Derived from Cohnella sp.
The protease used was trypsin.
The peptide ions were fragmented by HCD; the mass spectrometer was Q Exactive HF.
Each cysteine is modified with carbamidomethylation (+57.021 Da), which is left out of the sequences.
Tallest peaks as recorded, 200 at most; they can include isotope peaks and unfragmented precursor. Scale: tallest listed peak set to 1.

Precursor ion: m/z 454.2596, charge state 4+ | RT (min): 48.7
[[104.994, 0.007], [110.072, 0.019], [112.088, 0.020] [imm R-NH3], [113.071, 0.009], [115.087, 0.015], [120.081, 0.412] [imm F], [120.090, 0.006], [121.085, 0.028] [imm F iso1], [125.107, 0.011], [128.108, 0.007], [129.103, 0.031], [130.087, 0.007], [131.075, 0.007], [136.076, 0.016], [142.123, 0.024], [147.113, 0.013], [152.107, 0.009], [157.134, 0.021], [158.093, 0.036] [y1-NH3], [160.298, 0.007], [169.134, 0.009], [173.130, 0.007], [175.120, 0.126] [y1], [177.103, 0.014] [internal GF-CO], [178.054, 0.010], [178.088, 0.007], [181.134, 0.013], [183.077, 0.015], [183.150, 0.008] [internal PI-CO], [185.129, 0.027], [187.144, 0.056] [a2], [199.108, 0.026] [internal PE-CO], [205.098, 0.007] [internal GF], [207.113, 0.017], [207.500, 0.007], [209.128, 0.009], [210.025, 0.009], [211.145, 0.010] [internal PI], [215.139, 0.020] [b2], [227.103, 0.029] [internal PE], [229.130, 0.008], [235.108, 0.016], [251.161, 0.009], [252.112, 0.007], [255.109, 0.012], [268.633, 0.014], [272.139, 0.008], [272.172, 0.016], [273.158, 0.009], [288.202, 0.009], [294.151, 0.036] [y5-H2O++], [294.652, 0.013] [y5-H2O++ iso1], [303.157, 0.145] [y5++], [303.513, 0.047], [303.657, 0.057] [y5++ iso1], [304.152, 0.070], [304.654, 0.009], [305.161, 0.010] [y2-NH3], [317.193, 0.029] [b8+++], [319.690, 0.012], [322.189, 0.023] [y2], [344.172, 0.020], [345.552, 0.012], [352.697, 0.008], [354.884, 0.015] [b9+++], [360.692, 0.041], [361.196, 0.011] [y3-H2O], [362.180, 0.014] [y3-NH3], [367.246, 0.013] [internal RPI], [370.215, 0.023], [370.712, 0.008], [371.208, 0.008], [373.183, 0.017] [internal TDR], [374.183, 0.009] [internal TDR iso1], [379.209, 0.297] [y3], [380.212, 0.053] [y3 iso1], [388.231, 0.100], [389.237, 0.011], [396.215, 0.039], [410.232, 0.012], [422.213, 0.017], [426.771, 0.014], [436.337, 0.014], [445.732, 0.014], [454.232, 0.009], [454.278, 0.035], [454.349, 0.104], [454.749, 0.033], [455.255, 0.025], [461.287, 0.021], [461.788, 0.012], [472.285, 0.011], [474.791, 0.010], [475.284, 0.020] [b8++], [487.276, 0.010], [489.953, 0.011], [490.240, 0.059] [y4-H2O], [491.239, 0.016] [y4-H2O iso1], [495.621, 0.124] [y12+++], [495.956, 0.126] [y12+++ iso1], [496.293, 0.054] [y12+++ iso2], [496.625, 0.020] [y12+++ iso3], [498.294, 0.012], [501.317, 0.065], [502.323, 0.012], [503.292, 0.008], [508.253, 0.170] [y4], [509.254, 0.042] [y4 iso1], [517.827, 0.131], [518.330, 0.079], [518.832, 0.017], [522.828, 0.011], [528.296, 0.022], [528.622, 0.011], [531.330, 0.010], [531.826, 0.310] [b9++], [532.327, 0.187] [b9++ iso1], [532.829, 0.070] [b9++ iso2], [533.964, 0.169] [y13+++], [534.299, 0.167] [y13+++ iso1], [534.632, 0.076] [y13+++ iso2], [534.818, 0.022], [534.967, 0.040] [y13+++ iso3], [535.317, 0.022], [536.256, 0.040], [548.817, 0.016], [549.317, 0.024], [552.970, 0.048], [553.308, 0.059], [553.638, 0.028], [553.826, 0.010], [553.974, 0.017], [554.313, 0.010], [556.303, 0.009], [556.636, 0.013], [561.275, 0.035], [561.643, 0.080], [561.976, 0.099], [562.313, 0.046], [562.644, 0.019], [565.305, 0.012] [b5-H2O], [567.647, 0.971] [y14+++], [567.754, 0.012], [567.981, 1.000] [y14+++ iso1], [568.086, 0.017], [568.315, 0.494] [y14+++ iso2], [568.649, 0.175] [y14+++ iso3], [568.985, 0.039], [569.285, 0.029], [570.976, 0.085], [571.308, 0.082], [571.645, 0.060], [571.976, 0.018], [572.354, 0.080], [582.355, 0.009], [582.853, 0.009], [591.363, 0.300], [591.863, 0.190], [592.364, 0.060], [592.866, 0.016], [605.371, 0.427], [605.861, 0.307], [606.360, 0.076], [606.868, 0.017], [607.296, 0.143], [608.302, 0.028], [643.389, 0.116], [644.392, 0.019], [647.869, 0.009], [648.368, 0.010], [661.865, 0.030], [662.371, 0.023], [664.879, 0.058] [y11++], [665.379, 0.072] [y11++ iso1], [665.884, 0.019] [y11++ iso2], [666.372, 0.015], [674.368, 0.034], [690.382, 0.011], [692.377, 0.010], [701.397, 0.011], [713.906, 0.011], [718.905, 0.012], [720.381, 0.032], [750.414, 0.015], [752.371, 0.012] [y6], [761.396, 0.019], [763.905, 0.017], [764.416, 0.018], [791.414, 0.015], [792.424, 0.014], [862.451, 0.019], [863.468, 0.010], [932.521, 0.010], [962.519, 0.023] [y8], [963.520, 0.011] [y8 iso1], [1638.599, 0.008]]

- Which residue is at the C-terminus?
  R, arginine.

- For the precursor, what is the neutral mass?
  That works out to 1813.009 Da: (m/z − 1.00728) × 4.

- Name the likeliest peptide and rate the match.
  LTDRPIRPLFPEGFR [very strong]
Likely interfering peptide: HNAVNALAAVAVGR [z=3] - b2 252.112, b4 422.213, y5 501.317, b5 536.256, y6 572.354, b6 607.296, y7 643.389, b7 720.381, b8 791.414, b9 862.451